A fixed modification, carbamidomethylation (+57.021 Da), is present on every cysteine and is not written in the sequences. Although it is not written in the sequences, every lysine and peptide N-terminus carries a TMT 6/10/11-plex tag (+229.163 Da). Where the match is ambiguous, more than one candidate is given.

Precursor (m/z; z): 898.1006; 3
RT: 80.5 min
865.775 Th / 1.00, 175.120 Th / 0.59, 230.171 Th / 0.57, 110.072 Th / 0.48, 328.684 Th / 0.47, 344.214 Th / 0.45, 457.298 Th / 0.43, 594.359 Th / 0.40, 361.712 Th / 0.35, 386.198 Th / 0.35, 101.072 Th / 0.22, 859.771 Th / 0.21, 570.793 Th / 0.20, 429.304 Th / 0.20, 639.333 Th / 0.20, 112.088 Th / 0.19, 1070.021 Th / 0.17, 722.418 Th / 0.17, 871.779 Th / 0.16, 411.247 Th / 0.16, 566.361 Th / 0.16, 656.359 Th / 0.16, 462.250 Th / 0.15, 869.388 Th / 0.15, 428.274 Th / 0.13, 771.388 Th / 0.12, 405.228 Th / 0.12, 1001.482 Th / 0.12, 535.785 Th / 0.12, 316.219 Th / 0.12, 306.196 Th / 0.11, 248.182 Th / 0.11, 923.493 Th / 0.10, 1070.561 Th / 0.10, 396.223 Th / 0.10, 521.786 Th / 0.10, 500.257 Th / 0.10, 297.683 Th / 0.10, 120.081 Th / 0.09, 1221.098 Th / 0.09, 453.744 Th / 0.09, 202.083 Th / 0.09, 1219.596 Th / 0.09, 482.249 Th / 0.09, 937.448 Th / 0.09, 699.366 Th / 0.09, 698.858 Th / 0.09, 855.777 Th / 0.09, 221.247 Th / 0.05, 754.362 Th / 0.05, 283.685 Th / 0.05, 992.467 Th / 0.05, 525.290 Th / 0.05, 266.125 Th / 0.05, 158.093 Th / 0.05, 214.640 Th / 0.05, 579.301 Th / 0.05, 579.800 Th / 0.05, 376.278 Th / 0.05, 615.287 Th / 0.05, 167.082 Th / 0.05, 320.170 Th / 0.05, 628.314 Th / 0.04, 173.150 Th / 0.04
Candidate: NLHQSNFSLS(ph)GAQIDDNNPRR
Probability correct: 85%
Alternatives: NLHQSNFS(ph)LSGAQIDDNNPRR 10%
PTMs: phosphorylation on S10; Monoisotopic mass: 2691.2717 Da; Error: +3.1 ppm; Backbone bonds with an ion: 14 of 20; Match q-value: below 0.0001; From protein: Dihydropyrimidinase-related protein 1 (Crmp1, P97427); Location: 533-553; Protein's organism: Mus musculus; Neutral mass: 2691.280 Da; Residues the ladder does not order: L9-S10, G11-Q13, I14-D15, P19-R20
Annotated peaks (first sequence): y1 (175.120), y3 (428.274), y3(2+) (214.640), y5 (656.359), y5(2+) (328.684), y6 (771.388), y6(2+) (386.198), y8(2+) (500.257), y11(2+) (628.314), b1 (344.214), b2 (457.298), b3 (594.359), b3(2+) (297.683), b4 (722.418), b4(2+) (361.712), b5(2+) (405.228), b6 (923.493), b6(2+) (462.250), b7 (1070.561), b7(2+) (535.785), b8(2+) (579.301), y1-NH3 (158.093), y3-NH3 (411.247), y4-NH3 (525.290), y5-NH3 (639.333), y5-NH3(2+) (320.170), y6-NH3 (754.362), y7-NH3 (869.388), b5-H2O(2+) (396.223), b11-H3PO4(2+) (698.858), a1 (316.219), a2 (429.304), a3 (566.361), int SN (202.083), int HQ (266.125), int NNPR (482.249), immonium Q (101.072), immonium H (110.072), immonium R-NH3 (112.088), immonium F (120.081), intact tag (230.171), b8(2+) isotope (579.800), b11-H3PO4(2+) isotope (699.366)

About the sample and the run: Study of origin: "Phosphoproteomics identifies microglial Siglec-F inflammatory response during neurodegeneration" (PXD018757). The sample was prepared from Mus musculus. Conditions of this sample: method: TMT labelled, phosphopeptide enrichment, LC-MS/MS. Digestion was done with trypsin. Fragmentation type: HCD.